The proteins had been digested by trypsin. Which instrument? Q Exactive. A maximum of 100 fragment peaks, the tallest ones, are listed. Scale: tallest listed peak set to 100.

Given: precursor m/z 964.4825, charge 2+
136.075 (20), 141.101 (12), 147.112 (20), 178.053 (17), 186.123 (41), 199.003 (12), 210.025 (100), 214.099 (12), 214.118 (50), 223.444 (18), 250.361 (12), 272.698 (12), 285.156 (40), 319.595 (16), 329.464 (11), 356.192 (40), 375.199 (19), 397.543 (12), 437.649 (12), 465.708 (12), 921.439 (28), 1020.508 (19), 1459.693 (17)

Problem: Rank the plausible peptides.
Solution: NVAALYEFVDGNFLNNK [firm]

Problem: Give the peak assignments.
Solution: b(2) (214.118) | a(2) (186.123) | b(3) (285.156) | b(4) (356.192) | y(8) (921.439) | y(1) (147.112) | immonium Y (136.075) | y(9) (1020.508) | y(3) (375.199) | y(12) (1459.693)

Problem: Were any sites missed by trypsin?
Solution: No missed sites.

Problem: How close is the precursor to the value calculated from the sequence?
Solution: Expected m/z 964.4811; deviation +1.5 ppm.